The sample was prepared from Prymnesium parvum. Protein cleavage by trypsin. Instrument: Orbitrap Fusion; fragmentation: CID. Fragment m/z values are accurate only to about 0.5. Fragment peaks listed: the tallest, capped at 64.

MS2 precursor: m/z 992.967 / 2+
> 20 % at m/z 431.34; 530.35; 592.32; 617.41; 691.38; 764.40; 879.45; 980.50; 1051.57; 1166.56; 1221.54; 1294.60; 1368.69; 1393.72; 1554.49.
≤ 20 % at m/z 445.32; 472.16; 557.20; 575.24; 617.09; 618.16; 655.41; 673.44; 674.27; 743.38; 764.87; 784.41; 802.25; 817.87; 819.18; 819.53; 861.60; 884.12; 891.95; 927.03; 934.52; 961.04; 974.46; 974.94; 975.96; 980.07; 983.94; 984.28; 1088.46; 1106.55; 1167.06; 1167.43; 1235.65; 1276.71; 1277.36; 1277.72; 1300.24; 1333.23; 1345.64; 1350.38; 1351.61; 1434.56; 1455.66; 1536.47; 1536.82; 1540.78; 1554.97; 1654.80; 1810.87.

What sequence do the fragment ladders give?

The 2+ precursor ion, m/z 992.967, has neutral mass 1983.919 Da.

The y series goes from the C-terminus, and its starting value is water plus a proton (19.018):
y 431.34: +412.32 = a gap (residues unknown)
y 530.35: +99.01 = V
y 617.41: +87.06 = S
y 764.40: +146.99 = F
y 879.45: +115.05 = D
y 980.50: +101.05 = T
y 1051.57: +71.07 = A
y 1166.56: +114.99 = D
y 1294.60: +128.04 = K/Q
y 1393.72: +99.12 = V
y 1540.78: +147.06 = F
y 1654.80: +114.02 = N
MH+ - last y ion: 330.13 = a gap (residues unknown)

Reading from the N-terminal end, the b series starts at a proton (1.007):
b 445.32: +444.31 = a gap (residues unknown)
b 592.32: +147.00 = F
b 691.38: +99.06 = V
b 819.53: +128.15 = K/Q
b 934.52: +114.99 = D
b 1106.55: +172.03 = a gap, perhaps A + T, or D + G
b 1221.54: +114.99 = D
b 1368.69: +147.15 = F
b 1455.66: +86.97 = S
b 1810.87: +355.21 = a gap (residues unknown)
Interval from the last b ion to the full peptide (MH+ less H2O): 156.05 = R

Given the precursor mass, the b ion at 1810.87 and the y ion at 431.34 break bonds that are 256.28 apart: a gap consistent with K/Q + K/Q

These steps get as far as {330.13}NFV(K/Q)DATDFSV{256.28}R, leaving the gaps open.

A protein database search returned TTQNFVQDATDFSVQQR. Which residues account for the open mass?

TTQ weighs 330.154, for the gap of 330.13.
QQ weighs 256.117, for the gap of 256.28.
Its calculated mass is 1983.929 Da, and the precursor gives 1983.919.

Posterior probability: 99%
Ion assignments:
| m/z | ion |
|---|---|
| 431.34 | y3 |
| 445.32 | b4 |
| 530.35 | y4 |
| 575.24 | b5-NH3 |
| 592.32 | b5 |
| 617.41 | y5 |
| 673.44 | b6-H2O |
| 691.38 | b6 |
| 764.40 | y6 |
| 819.18 | y14-H2O(2+) |
| 819.53 | b7 |
| 861.60 | y7-H2O |
| 879.45 | y7 |
| 891.95 | y15(2+) |
| 934.52 | b8 |
| 980.50 | y8 |
| 983.94 | parent-H2O(2+) |
| 1051.57 | y9 |
| 1088.46 | b10-H2O |
| 1106.55 | b10 |
| 1166.56 | y10 |
| 1221.54 | b11 |
| 1276.71 | y11-H2O |
| 1294.60 | y11 |
| 1351.61 | b12-NH3 |
| 1368.69 | b12 |
| 1393.72 | y12 |
| 1455.66 | b13 |
| 1536.82 | b14-H2O |
| 1540.78 | y13 |
| 1654.80 | y14 |
| 1810.87 | b16 |